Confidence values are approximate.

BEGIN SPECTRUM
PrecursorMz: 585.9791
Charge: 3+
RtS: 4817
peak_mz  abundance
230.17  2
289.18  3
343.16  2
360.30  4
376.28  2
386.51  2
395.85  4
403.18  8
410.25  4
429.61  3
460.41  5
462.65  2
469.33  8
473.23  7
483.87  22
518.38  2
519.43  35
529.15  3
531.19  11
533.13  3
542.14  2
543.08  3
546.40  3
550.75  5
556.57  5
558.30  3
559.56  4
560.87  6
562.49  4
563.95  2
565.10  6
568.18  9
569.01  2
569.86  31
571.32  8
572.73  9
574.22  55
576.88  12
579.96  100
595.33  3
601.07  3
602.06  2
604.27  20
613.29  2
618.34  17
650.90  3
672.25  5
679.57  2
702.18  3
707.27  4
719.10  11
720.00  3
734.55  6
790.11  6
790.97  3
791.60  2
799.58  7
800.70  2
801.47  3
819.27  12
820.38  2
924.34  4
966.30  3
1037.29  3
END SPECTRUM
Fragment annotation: y3 +NNR (403.18), y5 +SQ (618.34), y6 +T (719.10), y7 +A (790.11), y8²⁺ +F (469.33), b4 (672.25), b5 +F (819.27), b6 +F (966.30), b6²⁺ (483.87), b7 +A (1037.29), b7²⁺ (519.43), b8²⁺ +T (569.86), b9-H2O²⁺ (604.27), y4 or a3 (531.19), precursor-H2O³⁺ (579.96), y6 M+1 (720.00), y7 M+1 (790.97), b5 M+1 (820.38)
Sequence: [TMT6plex]-SLELFFATSQNNR
Posterior probability: 0.99
Runners-up: nothing close
Monoisotopic mass: 1754.9154 Da
Mass error: +0.0 ppm
Explained intensity: 56%
Taxon: Mus musculus

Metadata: organism=Mus musculus. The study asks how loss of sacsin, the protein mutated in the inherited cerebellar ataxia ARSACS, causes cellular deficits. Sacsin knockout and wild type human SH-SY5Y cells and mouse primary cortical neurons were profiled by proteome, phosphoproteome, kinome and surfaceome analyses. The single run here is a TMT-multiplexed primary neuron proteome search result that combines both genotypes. The digestion used trypsin. Fragmentation mode: CID. The fragment scans are low resolution (about ±0.5 m/z).